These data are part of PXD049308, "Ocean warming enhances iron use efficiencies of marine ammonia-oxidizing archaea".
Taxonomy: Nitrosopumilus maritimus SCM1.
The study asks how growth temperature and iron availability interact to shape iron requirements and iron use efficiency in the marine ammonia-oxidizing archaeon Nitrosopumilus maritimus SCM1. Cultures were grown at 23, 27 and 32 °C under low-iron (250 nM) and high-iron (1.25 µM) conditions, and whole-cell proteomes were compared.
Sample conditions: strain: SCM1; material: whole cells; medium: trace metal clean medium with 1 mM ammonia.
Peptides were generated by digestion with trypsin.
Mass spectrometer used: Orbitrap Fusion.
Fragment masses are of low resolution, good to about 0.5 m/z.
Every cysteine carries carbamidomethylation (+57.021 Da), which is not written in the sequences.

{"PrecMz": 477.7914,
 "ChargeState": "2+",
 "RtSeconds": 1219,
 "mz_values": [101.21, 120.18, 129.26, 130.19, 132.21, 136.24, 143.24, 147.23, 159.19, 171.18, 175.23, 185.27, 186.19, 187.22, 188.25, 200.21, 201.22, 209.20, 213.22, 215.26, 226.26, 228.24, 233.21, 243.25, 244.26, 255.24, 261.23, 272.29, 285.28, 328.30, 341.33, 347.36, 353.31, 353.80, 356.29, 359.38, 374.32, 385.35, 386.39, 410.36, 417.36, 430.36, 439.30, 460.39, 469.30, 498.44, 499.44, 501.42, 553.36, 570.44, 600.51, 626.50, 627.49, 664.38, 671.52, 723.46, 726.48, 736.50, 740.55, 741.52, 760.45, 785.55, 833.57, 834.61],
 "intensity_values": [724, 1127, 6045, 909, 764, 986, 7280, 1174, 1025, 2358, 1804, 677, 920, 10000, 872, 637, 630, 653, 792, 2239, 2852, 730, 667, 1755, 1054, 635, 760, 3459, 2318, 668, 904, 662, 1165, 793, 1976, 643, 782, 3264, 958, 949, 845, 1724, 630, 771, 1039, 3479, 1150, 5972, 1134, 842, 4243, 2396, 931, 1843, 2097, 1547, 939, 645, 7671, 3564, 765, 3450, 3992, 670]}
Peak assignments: 175.23 -> y1+ +R, 272.29 -> y2+ +P, 385.35 -> y3+ +I, 498.44 -> y4+ +I, 626.50 -> y5+ +Q, 740.55 -> y6+ +N, 215.26 -> b2+ +TL, 570.44 -> b5+ +NQI, 255.24 -> y2-NH3+, 723.46 -> y6-NH3+, 439.30 -> b4-H2O+, 553.36 -> b5-NH3+, 187.22 -> a2+, 386.39 -> y3+ isotope, 499.44 -> y4+ isotope, 627.49 -> y5+ isotope, 741.52 -> y6+ isotope
Putative IDs:
* TLNQIIPR [99%]
Mods: none
Molecular formula: C42H75N13O12
Calculated mass: 953.5658 Da
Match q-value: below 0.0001
Organism: Nitrosopumilus maritimus